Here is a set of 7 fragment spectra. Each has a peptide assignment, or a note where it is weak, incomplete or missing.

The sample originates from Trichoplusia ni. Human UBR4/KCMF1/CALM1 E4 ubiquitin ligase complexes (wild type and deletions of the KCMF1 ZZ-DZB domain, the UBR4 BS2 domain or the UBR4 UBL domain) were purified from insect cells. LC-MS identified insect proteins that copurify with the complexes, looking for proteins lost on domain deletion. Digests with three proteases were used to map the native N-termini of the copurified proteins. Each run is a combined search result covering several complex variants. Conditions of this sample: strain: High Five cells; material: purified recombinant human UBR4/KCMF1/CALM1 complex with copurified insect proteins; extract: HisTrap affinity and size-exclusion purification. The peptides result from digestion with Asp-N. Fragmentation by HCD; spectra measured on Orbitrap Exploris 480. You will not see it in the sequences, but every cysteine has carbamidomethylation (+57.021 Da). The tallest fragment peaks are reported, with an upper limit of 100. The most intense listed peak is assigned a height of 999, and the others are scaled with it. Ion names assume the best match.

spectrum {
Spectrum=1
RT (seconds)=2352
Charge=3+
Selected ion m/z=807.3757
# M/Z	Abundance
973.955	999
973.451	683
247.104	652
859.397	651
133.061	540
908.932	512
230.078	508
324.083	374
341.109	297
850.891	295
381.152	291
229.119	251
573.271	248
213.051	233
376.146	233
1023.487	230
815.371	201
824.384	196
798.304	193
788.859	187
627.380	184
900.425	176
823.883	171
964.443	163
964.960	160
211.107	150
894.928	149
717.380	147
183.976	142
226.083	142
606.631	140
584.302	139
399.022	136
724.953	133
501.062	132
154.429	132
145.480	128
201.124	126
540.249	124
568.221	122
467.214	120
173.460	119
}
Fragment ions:
* 133.061 = y1 +N
* 247.104 = y2 +N
* 376.146 = y3 +E
* 381.152 = b3 +DQH
* 798.304 = b7
* 823.883 = b15++
* 859.397 = b16++ +A
* 908.932 = b17++ +V
* 973.451 = b18++ +E
* 230.078 = y2-NH3
* 226.083 = b2-H2O
* 815.371 = b15-NH3++
* 850.891 = b16-NH3++
* 900.425 = b17-NH3++
* 964.443 = b18-H2O++
* 201.124 = int(TV)
* 211.107 = int(VE-H2O)
* 229.119 = int(VE)
* 584.302 = int(PTNTVA)
* 824.384 = b15++ isotope
* 973.955 = b18++ isotope
Candidate: DQHTNSDHKPTNTVAAVEVENN
Probability correct: 90%
Close rivals: none found
Matched intensity: 67%; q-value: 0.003; Order not shown by the fragments: D1-H3, T4-D7, H8-A15

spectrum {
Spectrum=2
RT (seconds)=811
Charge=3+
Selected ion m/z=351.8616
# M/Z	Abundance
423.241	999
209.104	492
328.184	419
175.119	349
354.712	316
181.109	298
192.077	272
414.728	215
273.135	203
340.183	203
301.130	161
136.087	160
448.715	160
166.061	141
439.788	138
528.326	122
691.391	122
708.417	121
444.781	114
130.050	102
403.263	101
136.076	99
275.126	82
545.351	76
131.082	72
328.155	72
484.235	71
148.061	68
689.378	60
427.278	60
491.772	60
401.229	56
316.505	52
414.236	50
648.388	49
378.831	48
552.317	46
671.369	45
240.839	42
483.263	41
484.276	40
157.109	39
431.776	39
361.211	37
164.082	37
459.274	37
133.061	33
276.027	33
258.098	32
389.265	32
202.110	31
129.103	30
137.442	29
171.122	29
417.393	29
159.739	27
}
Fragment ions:
* 175.119 = y1 +R
* 545.351 = y4 +TIR
* 708.417 = y5 +Y
* 354.712 = y5++
* 423.241 = y6++ +H
* 491.772 = y7++ +H
* 328.184 = y7+++
* 209.104 = b2 +AH
* 157.109 = y1-H2O
* 427.278 = y3-NH3
* 528.326 = y4-NH3
* 691.391 = y5-NH3
* 414.236 = y6-H2O++
* 414.728 = y6-NH3++
* 483.263 = y7-NH3++
* 328.155 = b3-H2O
* 181.109 = a2
* 273.135 = int(HY-CO)
* 275.126 = int(HH)
* 301.130 = int(HY)
* 136.076 = immonium Y
Candidate: AHHYTIRR
Probability correct: 99%
Close rivals: none found
Matched intensity: 64%; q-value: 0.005; From protein: LIM domain-containing protein (LOC113496330, A0A7E5VSH9); Order not shown by the fragments: T5-R7

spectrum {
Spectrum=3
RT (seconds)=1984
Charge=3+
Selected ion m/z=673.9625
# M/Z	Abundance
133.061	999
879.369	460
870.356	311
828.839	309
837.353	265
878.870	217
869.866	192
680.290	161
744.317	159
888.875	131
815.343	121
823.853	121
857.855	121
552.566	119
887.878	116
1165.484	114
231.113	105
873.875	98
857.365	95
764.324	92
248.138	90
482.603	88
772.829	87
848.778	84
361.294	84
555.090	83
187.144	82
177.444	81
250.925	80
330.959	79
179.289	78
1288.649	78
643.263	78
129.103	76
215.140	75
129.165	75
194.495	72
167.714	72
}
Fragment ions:
* 133.061 = y1 +N
* 1165.484 = b9
* 680.290 = b11++ +HG
* 744.317 = b12++ +Q
* 772.829 = b13++ +G
* 837.353 = b14++ +E
* 887.878 = b15++ +T
* 643.263 = b10-NH3++
* 764.324 = b13-NH3++
* 828.839 = b14-NH3++
* 878.870 = b15-H2O++
* 879.369 = b15-NH3++
* 248.138 = a2
* 187.144 = int(TI-CO)
* 215.140 = int(TI)
Candidate: QFQSRCPTCHGQGETIN
Probability correct: 90%
Close rivals: none found
Matched intensity: 57%; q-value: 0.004; From protein: DnaJ homolog subfamily A member 2-like (LOC113501015, A0A7E5WAV9); Order not shown by the fragments: Q1-C9, H10-G11

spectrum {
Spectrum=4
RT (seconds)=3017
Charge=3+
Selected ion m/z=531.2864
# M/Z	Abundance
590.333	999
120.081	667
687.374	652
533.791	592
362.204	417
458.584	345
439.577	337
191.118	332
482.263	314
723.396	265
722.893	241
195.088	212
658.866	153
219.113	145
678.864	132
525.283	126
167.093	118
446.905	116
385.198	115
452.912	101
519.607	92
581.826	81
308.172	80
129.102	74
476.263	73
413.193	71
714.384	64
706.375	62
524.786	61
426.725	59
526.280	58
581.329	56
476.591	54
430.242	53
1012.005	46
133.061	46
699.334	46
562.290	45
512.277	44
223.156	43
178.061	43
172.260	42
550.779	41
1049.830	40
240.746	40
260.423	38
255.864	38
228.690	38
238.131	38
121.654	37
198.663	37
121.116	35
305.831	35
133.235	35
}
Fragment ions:
* 430.242 = y4
* 723.396 = y6 +HR
* 362.204 = y6++
* 426.725 = y7++ +E
* 533.791 = y9++ +TL
* 590.333 = y10++ +L
* 658.866 = y11++ +H
* 439.577 = y11+++
* 687.374 = y12++ +G
* 458.584 = y12+++
* 722.893 = y13++ +A
* 482.263 = y13+++
* 219.113 = b2 +FA
* 413.193 = b4 +GH
* 526.280 = b5 +L
* 706.375 = y6-NH3
* 524.786 = y9-H2O++
* 581.329 = y10-H2O++
* 581.826 = y10-NH3++
* 678.864 = y12-NH3++
* 714.384 = y13-NH3++
* 191.118 = a2
* 385.198 = a4
* 525.283 = prec-H2O+++
* 167.093 = int(GH-CO)
* 195.088 = int(GH)
* 308.172 = int(GHL)
* 120.081 = immonium F
Candidate: FAGHLTLEHRTGPR
Probability correct: 99%
Close rivals: none found
Matched intensity: 84%; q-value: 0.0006; From protein: RING-type E3 ubiquitin transferase (LOC113499596, A0A7E5W6Q4); Order not shown by the fragments: T6-L7, H9-R10, T11-R14

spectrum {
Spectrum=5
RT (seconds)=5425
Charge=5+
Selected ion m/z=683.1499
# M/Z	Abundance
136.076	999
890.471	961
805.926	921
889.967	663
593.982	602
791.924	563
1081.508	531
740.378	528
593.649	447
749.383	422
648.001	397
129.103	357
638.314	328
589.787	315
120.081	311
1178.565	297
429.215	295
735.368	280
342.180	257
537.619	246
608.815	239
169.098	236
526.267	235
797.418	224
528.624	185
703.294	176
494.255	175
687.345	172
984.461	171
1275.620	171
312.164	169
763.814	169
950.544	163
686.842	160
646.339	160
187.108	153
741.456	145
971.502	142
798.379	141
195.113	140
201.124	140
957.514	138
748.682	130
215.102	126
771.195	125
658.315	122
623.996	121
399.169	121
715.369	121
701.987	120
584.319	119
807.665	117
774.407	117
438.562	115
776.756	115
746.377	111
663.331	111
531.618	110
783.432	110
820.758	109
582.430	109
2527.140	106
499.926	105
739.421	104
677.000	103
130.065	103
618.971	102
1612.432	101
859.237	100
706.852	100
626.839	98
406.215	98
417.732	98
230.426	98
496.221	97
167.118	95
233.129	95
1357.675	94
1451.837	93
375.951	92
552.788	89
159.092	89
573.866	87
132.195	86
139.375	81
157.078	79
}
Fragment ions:
* 342.180 = y5++
* 798.379 = y6 +D
* 984.461 = y7 +W
* 1081.508 = y8 +P
* 1178.565 = y9 +P
* 589.787 = y9++
* 1275.620 = y10 +P
* 638.314 = y10++
* 686.842 = y11++ +P
* 735.368 = y12++ +P
* 658.315 = b5
* 608.815 = b10++
* 406.215 = b10+++
* 438.562 = b11+++ +P
* 749.383 = b13++ +PS
* 499.926 = b13+++
* 805.926 = b14++ +L
* 537.619 = b14+++
* 889.967 = b16++ +PA
* 593.649 = b16+++
* 971.502 = b17++ +Y
* 648.001 = b17+++
* 740.378 = b13-H2O++
* 797.418 = b14-NH3++
* 167.118 = int(PP-CO)
* 169.098 = int(AP)
* 195.113 = int(PP)
* 201.124 = int(SL)
* 399.169 = int(PWD)
* 429.215 = int(PAYP)
* 496.221 = int(PPWD)
* 526.267 = int(PAYPP)
* 120.081 = immonium F
* 136.076 = immonium Y
* 159.092 = immonium W
* 593.982 = b16+++ isotope
* 687.345 = y11++ isotope
* 890.471 = b16++ isotope
Candidate: DERKEPPRHAPPSLPAYPPPPPWDPYRTF isolated at M+1
Probability correct: 99%
Close rivals: none found
Matched intensity: 65%; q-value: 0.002; From protein: Fibrosin-1-like protein isoform X1 (LOC113498910, A0A7E5W377); Order not shown by the fragments: D1-E5, P6-A10, P12-S13, P15-A16, P25-F29

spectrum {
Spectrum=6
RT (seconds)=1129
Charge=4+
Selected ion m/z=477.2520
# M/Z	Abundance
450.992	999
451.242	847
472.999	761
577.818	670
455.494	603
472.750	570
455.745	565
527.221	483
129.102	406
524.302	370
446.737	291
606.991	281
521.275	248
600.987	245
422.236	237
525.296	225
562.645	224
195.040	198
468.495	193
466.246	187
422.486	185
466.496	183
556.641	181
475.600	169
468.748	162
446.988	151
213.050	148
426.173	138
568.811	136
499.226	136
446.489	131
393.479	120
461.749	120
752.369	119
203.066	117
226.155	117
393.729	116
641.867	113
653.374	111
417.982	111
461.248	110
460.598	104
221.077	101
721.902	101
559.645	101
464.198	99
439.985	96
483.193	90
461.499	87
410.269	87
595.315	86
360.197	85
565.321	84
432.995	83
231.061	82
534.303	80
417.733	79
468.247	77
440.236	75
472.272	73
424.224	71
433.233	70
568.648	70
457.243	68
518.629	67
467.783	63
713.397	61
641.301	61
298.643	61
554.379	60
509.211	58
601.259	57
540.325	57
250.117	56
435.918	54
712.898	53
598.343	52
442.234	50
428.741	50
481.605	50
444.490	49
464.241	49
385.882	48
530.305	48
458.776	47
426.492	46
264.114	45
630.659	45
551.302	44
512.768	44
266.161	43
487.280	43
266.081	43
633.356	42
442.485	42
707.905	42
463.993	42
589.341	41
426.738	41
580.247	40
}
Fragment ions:
* 221.077 = y2 +DS
* 464.198 = y4 +KD
* 601.259 = y5 +H
* 521.275 = y9++
* 577.818 = y10++ +L
* 641.867 = y11++ +K
* 460.598 = y12+++ +P
* 565.321 = y15+++ +GRT
* 213.050 = b2 +DN(-nh3)
* 426.173 = b4 +GR
* 527.221 = b5 +T
* 264.114 = b5++
* 752.369 = b7 +PK
* 433.233 = b8++ +L
* 360.197 = b10+++ +GR
* 653.374 = b12++ +VK
* 435.918 = b12+++
* 721.902 = b13++ +H
* 481.605 = b13+++
* 524.302 = b14+++ +K
* 562.645 = b15+++ +D
* 600.987 = b16+++ +D
* 203.066 = y2-H2O
* 568.811 = y10-H2O++
* 633.356 = y11-NH3++
* 195.040 = b2-H2O
* 509.211 = b5-H2O
* 424.224 = b8-H2O++
* 712.898 = b13-H2O++
* 499.226 = a5
* 472.750 = prec-H2O++++
* 472.999 = prec-NH3++++
* 713.397 = b13-H2O++ isotope
Candidate: DN(-nh3)GRTPKLGRVKHKDDS
Probability correct: 70%
Close rivals: none found

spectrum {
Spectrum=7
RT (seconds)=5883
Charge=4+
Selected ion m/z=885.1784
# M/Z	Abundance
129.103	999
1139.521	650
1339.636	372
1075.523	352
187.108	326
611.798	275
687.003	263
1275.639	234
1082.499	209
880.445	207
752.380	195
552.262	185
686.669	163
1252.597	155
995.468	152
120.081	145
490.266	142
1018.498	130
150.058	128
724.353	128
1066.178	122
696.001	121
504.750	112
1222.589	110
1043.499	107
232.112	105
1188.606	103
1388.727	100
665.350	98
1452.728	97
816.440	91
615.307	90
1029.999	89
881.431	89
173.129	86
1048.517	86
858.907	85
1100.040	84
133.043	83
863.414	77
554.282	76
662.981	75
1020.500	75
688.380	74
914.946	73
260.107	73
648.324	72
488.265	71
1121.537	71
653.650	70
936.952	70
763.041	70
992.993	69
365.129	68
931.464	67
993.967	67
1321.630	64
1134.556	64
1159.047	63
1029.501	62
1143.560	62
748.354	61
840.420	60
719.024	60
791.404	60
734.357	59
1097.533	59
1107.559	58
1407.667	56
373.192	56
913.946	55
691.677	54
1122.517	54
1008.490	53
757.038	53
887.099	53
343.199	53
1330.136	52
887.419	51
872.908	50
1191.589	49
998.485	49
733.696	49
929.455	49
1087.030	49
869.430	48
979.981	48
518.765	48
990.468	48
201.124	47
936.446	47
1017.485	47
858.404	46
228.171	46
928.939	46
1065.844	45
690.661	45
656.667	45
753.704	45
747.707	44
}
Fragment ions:
* 150.058 = y1 +M
* 552.262 = y4 +RM(ox)V
* 665.350 = y5 +I
* 752.380 = y6 +S
* 880.445 = y7 +Q
* 995.468 = y8 +D
* 1082.499 = y9 +S
* 1139.521 = y10 +G
* 1252.597 = y11 +L
* 1339.636 = y12 +S
* 1452.728 = y13 +I
* 753.704 = y20+++
* 1065.844 = y28+++
* 343.199 = b3 +DVK
* 490.266 = b4 +F
* 518.765 = b8++
* 1107.559 = b9 +A
* 554.282 = b9++
* 1222.589 = b10 +N(deam)
* 611.798 = b10++
* 1407.667 = b12 +GQ
* 840.420 = b15++ +SKG
* 913.946 = b16++ +F
* 993.967 = b17++ +C
* 662.981 = b17+++
* 1043.499 = b18++ +V
* 696.001 = b18+++
* 1100.040 = b19++ +I
* 733.696 = b19+++
* 1143.560 = b20++ +S
* 929.455 = b25+++
* 488.265 = y4-CH4SO
* 648.324 = y5-NH3
* 688.380 = y6-CH4SO
* 816.440 = y7-CH4SO
* 863.414 = y7-NH3
* 931.464 = y8-CH4SO
* 1018.498 = y9-CH4SO
* 1075.523 = y10-CH4SO
* 1188.606 = y11-CH4SO
* 1275.639 = y12-CH4SO
* 1321.630 = y12-H2O
* 1388.727 = y13-CH4SO
* 1121.537 = y20-NH3++
* 1134.556 = b20-H2O++
* 1191.589 = b21-NH3++
* 187.108 = a2
* 173.129 = int(IS-CO)
* 201.124 = int(IS)
* 228.171 = int(VK)
* 232.112 = int(CV-CO)
* 260.107 = int(CV)
* 365.129 = int(GFC)
* 373.192 = int(CVI)
* 120.081 = immonium F
* 133.043 = immonium C(cam)
* 1066.178 = y28+++ isotope
Candidate: DVKFFENRAN(deam)GQSKGFCVISLGSDQSIRM(ox)VM
Probability correct: 95%
Close rivals: none found
Matched intensity: 64%; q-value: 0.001; From protein: Cleavage and polyadenylation specificity factor subunit 6 (LOC113500207, A0A7E5W943); Order not shown by the fragments: D1-K3, F5-R8, S13-G15, R28-V30